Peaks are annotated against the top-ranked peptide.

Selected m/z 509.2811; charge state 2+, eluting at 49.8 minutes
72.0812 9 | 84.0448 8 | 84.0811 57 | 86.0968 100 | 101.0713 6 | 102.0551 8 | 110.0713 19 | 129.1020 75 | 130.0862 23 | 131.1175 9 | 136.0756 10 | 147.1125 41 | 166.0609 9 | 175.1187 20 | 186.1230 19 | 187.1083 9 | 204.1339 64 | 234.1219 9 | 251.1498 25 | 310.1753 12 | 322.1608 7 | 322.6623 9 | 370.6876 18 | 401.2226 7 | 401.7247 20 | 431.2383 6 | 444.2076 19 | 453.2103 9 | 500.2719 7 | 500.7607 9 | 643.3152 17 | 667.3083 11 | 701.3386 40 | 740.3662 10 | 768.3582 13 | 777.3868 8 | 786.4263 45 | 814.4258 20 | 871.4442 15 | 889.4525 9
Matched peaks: 147.1125 y1 +K; 204.1339 y2 +G; 322.6623 b6^2; 701.3386 b7 +G; 814.4258 b8 +I; 871.4442 b9 +G; 129.1020 y1-H2O; 130.0862 y1-NH3; 186.1230 y2-H2O; 187.1083 y2-NH3; 786.4263 a8; 500.2719 precursor-H2O^2; 500.7607 precursor-NH3^2; 84.0448 E-H2O immonium; 84.0811 K-NH3 immonium; 86.0968 L/I immonium; 102.0551 E immonium
Interpretation: GRELMGGIGK
Estimated probability: 90%
Modified residues: none | Elemental formula: C42H76N14O13S | Precursor mass error: +3.9 ppm | Matched intensity: 66% | Cleavages seen: 4 of 9 | Protein: Reactive oxygen species modulator 1 (ROMO1, P60602) | Residues: 49-58 | Protein's organism: Homo sapiens | Neutral mass: 1016.548 Da | Order not fixed by the main ion series: G1-G6

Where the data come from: Species in the dataset: Homo sapiens and Mus musculus. Proteins were proteolysed with trypsin. Source instrument: Q Exactive.